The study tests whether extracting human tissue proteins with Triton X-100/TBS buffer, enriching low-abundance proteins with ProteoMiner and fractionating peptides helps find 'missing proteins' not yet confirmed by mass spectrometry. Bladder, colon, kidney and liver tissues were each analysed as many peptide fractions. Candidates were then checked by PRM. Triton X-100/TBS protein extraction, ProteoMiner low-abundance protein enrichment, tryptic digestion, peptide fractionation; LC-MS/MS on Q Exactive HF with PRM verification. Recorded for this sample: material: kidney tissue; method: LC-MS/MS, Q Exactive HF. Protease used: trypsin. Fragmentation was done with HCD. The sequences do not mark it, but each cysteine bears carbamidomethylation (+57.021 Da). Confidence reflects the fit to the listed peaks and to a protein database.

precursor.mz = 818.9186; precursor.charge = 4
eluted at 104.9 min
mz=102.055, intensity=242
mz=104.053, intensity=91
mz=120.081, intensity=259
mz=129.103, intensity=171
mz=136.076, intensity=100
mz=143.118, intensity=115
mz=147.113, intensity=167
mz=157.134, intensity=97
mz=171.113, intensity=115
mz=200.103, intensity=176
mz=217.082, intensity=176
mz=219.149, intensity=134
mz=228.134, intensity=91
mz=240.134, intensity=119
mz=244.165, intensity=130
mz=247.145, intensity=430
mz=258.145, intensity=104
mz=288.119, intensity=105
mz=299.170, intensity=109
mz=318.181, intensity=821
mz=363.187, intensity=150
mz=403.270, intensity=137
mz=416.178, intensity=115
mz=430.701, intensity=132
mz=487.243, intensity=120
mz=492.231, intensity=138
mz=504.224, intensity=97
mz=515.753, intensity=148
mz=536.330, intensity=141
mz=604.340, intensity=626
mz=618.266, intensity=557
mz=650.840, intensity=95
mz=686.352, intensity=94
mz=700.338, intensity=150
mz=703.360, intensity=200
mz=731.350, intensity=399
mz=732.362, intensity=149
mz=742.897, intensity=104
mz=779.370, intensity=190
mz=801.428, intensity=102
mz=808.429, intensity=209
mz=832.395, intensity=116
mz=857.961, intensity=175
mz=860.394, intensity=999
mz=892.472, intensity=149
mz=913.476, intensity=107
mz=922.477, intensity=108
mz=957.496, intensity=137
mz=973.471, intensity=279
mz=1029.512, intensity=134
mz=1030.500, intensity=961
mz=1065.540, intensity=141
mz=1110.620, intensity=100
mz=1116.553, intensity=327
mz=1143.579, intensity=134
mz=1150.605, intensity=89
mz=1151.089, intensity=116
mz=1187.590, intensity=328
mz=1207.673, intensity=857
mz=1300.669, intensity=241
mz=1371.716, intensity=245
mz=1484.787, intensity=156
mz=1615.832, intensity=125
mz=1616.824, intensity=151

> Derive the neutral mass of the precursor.
Computed: 3271.645 Da. Method: (m/z − 1.00728) × 4.

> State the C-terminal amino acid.
Lysine (K)

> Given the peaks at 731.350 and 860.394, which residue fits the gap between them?
Gap 129.044: glutamate (E), residue mass 129.043.

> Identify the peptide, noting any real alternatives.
{"RSMENIELGLSEAQVMLALASHLSTVESEK": 0.99}

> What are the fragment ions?
y1 147.113 | y3 363.187 | y4 492.231 | y7 779.370 | y8 892.472 | y9 1029.512 | y10 1116.553 | y11 1187.590 | y12 1300.669 | y12++ 650.840 | y13 1371.716 | y13++ 686.352 | y14 1484.787 | y14++ 742.897 | y15 1615.832 | y15++ 808.429 | y16++ 857.961 | y18++ 957.496 | y20++ 1065.540 | y22++ 1150.605 | b4 504.224 | b5 618.266 | b6 731.350 | b7 860.394 | b7++ 430.701 | b8 973.471 | b8++ 487.243 | b9 1030.500 | b9++ 515.753 | b10 1143.579 | y1-H2O 129.103 | y2-H2O 258.145 | y17-NH3++ 913.476 | a6 703.360 | a7 832.395 | int(LG-CO) 143.118 | int(LG) 171.113 | int(AQ) 200.103 | int(SE) 217.082 | int(NI) 228.134 | int(SEA) 288.119 | int(AQV) 299.170 | int(SEAQ) 416.178 | E immonium 102.055 | M immonium 104.053 | y15 M+1 1616.824

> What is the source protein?
Kinesin light chain 4 (KLC4, Q9NSK0), residues 73 to 102.